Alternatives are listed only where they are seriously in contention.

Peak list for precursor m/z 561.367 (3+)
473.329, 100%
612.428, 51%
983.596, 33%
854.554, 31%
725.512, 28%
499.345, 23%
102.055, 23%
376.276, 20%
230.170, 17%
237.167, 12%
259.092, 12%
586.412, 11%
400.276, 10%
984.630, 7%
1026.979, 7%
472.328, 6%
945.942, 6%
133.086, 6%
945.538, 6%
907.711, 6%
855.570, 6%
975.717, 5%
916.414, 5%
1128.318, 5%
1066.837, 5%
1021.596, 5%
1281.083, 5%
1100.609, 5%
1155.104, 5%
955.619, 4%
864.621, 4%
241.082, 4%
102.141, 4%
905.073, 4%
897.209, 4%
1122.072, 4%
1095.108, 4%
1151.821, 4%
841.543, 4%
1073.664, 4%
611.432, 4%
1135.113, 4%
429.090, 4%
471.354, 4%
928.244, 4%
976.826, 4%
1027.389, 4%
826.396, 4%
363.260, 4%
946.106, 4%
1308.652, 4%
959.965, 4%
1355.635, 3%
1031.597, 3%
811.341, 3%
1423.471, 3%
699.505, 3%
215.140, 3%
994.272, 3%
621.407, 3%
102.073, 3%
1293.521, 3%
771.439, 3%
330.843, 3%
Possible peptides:
* [TMT6plex]-GIVLLEELLPK[TMT6plex] - 99%
Intensity explained: 65% | Bond coverage: 9 of 10 | From protein: Mitochondrial fission 1 protein (Fis1, P84817) | Location: 54-64 | Protein's organism: Rattus norvegicus | Precursor neutral mass: 1681.079 Da
Fragment matches: [(102.06, "E immonium"), (230.17, "cleaved tag"), (237.17, "y(2)²⁺"), (241.08, "int EE-H2O"), (259.09, "int EE"), (376.28, "y(1)"), (400.28, "b(2)"), (471.35, "a(3)"), (473.33, "y(2)"), (499.35, "b(3)"), (586.41, "y(3)"), (612.43, "b(4)"), (725.51, "b(5)"), (841.54, "prec²⁺"), (854.55, "b(6)"), (983.60, "b(7)")]

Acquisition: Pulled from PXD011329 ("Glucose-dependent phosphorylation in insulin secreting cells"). The sample analysed here came from Rattus norvegicus. Conditions of this sample: strain: INS-1E; material: cell lysate; medium: Krebs-Ringer bicarbonate HEPES buffer; multiplexed conditions: high glucose 16.7 mM and low glucose 2.5 mM at 5, 30 and 60 min. Proteins were proteolysed with trypsin. MS/MS acquired on LTQ Orbitrap Elite.